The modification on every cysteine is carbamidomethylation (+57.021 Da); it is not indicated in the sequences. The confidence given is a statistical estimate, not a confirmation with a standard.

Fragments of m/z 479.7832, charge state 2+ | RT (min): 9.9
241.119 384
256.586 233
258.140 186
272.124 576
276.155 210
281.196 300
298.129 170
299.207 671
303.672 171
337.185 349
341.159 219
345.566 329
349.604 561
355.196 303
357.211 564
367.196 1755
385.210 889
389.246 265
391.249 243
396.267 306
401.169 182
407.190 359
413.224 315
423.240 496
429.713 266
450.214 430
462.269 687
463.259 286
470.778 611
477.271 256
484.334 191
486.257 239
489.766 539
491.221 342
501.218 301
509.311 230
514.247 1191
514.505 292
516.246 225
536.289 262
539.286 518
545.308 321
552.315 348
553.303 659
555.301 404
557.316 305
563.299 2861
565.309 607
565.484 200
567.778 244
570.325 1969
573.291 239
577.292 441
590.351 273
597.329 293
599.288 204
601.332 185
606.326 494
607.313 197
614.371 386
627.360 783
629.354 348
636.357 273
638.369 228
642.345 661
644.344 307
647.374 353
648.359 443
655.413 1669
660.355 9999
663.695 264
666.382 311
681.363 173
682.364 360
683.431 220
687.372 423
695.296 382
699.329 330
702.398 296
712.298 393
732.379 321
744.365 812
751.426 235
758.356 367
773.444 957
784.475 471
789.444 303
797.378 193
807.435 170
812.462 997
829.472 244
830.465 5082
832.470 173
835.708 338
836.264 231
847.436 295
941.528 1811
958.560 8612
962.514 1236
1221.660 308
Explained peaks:
  276.16 y2
  389.25 y3
  563.30 y5
  660.36 y6
  773.44 y7
  830.47 y8
  299.21 b3
  396.27 b4
  570.33 b6
  812.46 b8
  258.14 y2-H2O
  642.35 y6-H2O
  281.20 b3-H2O
  552.32 b6-H2O
  553.30 b6-NH3
  666.38 b7-NH3
  470.78 precursor-H2O++
  958.56 precursor
  272.12 int. PSS
  355.20 int. GLPS
  385.21 int. LPSS
Assignment: KGLPSSIEK
Confidence: 0.99
Modifications: none; Molecular formula: C42H75N11O14; Monoisotopic mass: 957.5495 Da; Precursor mass error: +2.4 ppm; Share of listed intensity explained: 53%; Protein match: Immunoglobulin heavy constant gamma 4 (IGHG4, P01861); Residues: 206-214; Taxon: Homo sapiens; Precursor neutral mass: 957.552 Da; Order not shown by the fragments: none

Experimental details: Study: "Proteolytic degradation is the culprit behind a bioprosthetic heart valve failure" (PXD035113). Sample organism: Homo sapiens. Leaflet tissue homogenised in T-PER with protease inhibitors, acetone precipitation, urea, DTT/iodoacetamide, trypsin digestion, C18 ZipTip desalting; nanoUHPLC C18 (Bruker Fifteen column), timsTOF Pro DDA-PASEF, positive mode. Peptides were generated by digestion with trypsin.